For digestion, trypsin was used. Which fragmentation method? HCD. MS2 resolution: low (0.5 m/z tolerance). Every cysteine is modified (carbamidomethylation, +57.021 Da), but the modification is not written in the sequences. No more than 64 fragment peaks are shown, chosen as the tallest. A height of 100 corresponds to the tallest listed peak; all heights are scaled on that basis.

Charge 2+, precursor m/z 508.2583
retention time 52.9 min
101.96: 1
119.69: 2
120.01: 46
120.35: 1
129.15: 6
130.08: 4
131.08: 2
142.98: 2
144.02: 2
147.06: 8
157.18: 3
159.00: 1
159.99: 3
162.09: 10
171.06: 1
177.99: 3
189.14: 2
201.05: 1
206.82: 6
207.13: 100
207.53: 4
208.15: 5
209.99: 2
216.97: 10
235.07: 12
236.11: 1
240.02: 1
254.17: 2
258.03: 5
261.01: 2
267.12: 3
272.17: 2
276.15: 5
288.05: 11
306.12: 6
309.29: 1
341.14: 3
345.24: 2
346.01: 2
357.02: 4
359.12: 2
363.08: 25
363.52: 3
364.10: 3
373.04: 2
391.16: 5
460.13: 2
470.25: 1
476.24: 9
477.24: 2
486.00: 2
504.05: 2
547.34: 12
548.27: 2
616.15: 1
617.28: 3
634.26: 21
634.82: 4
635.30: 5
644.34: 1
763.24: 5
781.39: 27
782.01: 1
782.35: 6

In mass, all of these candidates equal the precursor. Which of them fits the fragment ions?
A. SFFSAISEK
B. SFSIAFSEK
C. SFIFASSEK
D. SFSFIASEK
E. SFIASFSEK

A
Looking at matched b and y ions, we get 9 for A, 6 for B, 7 for C, 7 for D and 6 for E.

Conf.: secure
Ion assignments: y1 +K = 147.06, y2 +E = 276.15, y3 +S = 363.08, y4 +I = 476.24, y5 +A = 547.34, y6 +S = 634.26, y7 +F = 781.39, y7++ = 391.16, b2 +SF = 235.07, y1-H2O = 129.15, y2-H2O = 258.03, y3-H2O = 345.24, y6-NH3 = 617.28, b2-H2O = 216.97, a2 = 207.13, imm. F = 120.01, y4 isotope = 477.24, y5 isotope = 548.27